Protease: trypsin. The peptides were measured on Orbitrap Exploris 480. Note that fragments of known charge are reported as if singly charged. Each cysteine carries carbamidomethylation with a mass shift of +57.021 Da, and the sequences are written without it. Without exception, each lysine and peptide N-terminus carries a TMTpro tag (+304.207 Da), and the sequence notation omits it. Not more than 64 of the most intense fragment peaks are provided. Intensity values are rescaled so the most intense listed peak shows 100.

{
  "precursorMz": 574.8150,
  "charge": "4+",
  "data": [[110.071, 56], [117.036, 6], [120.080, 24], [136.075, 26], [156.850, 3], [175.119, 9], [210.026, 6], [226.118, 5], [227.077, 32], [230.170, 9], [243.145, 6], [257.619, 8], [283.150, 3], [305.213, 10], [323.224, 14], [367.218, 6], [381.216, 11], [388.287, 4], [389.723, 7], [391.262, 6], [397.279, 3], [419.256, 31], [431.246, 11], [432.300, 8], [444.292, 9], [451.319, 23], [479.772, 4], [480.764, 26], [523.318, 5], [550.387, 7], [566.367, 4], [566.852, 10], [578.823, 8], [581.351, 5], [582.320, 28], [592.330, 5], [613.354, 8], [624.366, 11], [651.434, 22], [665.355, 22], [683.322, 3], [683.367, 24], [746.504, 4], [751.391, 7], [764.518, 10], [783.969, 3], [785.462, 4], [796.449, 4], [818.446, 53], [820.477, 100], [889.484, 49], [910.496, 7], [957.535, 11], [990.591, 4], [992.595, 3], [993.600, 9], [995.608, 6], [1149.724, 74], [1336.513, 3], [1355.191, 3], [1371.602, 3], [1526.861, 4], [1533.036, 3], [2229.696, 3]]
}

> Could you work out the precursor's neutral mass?
Neutral mass = 4 × (m/z − 1.00728) = 2295.231 Da.

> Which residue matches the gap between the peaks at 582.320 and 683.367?
The difference is 101.047, which corresponds to threonine (T), residue mass 101.048.

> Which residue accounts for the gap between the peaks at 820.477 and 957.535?
Difference 137.058, in line with histidine (H) (residue mass 137.059).

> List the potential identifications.
NYTLNFGPQHPAAHGVLR
How sure: almost certain, 99%

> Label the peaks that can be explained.
820.477 = y8, 110.071 = immonium H, 419.256 = b1, 582.320 = b2, 136.075 = immonium Y, 120.080 = immonium F, 683.367 = b3, 665.355 = b3-H2O, 957.535 = y9, 305.213 = tag ion, 444.292 = y4, 175.119 = y1, 910.496 = b5, 391.262 = a1, 581.351 = y5, 226.118 = internal-PQ, 796.449 = b4

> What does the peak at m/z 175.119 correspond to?
m/z 175.119 is assigned as y1, that is, the last residue (R), charge 1+.

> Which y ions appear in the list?
y1, y4, y5, y8 and y9.